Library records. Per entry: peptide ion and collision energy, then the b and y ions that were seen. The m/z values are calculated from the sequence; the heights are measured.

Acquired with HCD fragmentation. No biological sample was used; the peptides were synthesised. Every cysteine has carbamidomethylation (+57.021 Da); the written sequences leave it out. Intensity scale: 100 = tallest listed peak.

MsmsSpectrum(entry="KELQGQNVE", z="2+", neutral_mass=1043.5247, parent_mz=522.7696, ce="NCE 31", peaks=[(798.410, 100, "b7"), (148.060, 53, "y1"), (684.367, 36, "b6"), (247.129, 24, "y2"), (499.287, 23, "b4"), (371.229, 21, "b3"), (897.479, 18, "b8"), (399.709, 15, "b7^2+"), (258.145, 11, "b2"), (449.243, 11, "b8^2+"), (556.309, 10, "b5")])

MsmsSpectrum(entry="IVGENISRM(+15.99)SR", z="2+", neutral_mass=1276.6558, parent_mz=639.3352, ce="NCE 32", peaks=[(213.160, 100, "b2"), (440.227, 95, "y7^2+"), (175.119, 94, "y1"), (262.151, 35, "y2"), (270.181, 34, "b3"), (533.259, 30, "y9^2+"), (582.793, 30, "y10^2+"), (869.484, 30, "b8"), (399.224, 25, "b4"), (409.186, 24, "y3"), (1103.551, 18, "b10"), (626.351, 17, "b6"), (513.267, 14, "b5"), (383.205, 11, "y6^2+"), (1016.519, 11, "b9")])

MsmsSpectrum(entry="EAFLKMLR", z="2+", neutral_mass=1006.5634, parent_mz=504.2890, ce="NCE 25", peaks=[(404.249, 100, "y6^2+"), (547.338, 71, "y4"), (439.768, 57, "y7^2+"), (419.243, 43, "y3"), (660.423, 43, "y5"), (201.087, 29, "b2"), (348.155, 29, "b3"), (807.491, 29, "y6")])

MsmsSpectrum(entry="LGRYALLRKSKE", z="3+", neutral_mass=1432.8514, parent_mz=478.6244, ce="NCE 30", peaks=[(643.906, 100, "b11^2+"), (148.060, 44, "y1"), (171.113, 33, "b2"), (536.343, 15, "b9^2+"), (561.314, 11, "b5"), (579.859, 11, "b10^2+"), (472.295, 9, "b8^2+"), (472.798, 8, "y8^2+"), (554.330, 6, "y9^2+"), (660.891, 6, "y11^2+"), (674.398, 6, "b6"), (276.155, 5, "y2"), (327.214, 3, "b3"), (363.187, 3, "y3"), (491.282, 3, "y4"), (647.383, 3, "y5"), (760.468, 2, "y6")])

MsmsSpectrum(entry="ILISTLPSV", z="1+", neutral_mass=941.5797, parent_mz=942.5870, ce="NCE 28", peaks=[(528.339, 100, "b5"), (302.171, 93, "y3"), (415.255, 83, "y4"), (340.259, 59, "b3"), (227.175, 37, "b2"), (641.423, 28, "b6"), (427.292, 5, "b4"), (205.118, 3, "y2"), (603.335, 3, "y6"), (716.419, 3, "y7")])

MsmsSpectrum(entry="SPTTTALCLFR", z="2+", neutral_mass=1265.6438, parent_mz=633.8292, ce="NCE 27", peaks=[(880.471, 100, "y7"), (779.423, 84, "y6"), (981.519, 77, "y8"), (708.386, 69, "y5"), (590.313, 63, "y10^2+"), (1082.566, 62, "y9"), (185.092, 55, "b2"), (595.302, 54, "y4"), (286.140, 26, "b3"), (322.187, 17, "y2"), (387.187, 14, "b4"), (435.271, 13, "y3"), (559.272, 13, "b6"), (175.119, 11, "y1"), (488.235, 10, "b5"), (541.787, 6, "y9^2+"), (672.356, 6, "b7"), (440.739, 4, "y7^2+"), (945.471, 4, "b9"), (1092.539, 4, "b10"), (491.263, 2, "y8^2+"), (832.387, 2, "b8"), (1179.619, 1, "y10")])

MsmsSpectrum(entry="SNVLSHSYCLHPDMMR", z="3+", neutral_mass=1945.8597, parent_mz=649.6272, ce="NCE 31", peaks=[(649.280, 100, "y5"), (202.082, 74, "b2"), (301.151, 36, "b3"), (767.323, 35, "y12^2+"), (723.807, 24, "y11^2+"), (437.200, 22, "y3"), (655.278, 22, "y10^2+"), (786.339, 20, "y6"), (823.865, 20, "y13^2+"), (1309.549, 13, "y10"), (1059.453, 9, "y8"), (1222.517, 9, "y9"), (175.119, 8, "y1"), (325.143, 7, "y5^2+"), (873.400, 7, "y14^2+"), (899.423, 6, "y7"), (1048.452, 6, "b9"), (1161.536, 6, "b10"), (393.673, 5, "y6^2+"), (552.227, 5, "y4"), (611.762, 5, "y9^2+"), (649.801, 4, "b11^2+"), (414.235, 3, "b4"), (530.230, 3, "y8^2+"), (306.159, 2, "y2"), (638.326, 2, "b6"), (725.358, 2, "b7"), (888.421, 2, "b8"), (755.841, 1, "b13^2+")])

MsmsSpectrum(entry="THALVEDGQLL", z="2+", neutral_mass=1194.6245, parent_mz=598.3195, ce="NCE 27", peaks=[(951.453, 100, "b9"), (245.186, 39, "y2"), (522.303, 28, "b5"), (651.346, 19, "b6"), (476.230, 15, "b9^2+"), (766.373, 15, "b7"), (423.235, 13, "b4"), (412.201, 11, "b8^2+"), (823.394, 11, "b8"), (132.102, 10, "y1"), (532.772, 10, "b10^2+"), (1064.537, 10, "b10"), (239.114, 6, "b2"), (310.151, 6, "b3"), (383.690, 4, "b7^2+"), (326.177, 2, "b6^2+"), (674.336, 1, "y6"), (773.404, 1, "y7")])

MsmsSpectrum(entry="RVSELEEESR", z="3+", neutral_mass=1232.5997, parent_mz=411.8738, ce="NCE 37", peaks=[(472.251, 100, "b4"), (262.151, 44, "y2"), (175.119, 35, "y1"), (520.236, 30, "y4"), (585.336, 22, "b5"), (391.194, 20, "y3"), (649.279, 18, "y5"), (343.209, 12, "b3"), (256.177, 8, "b2"), (714.378, 6, "b6")])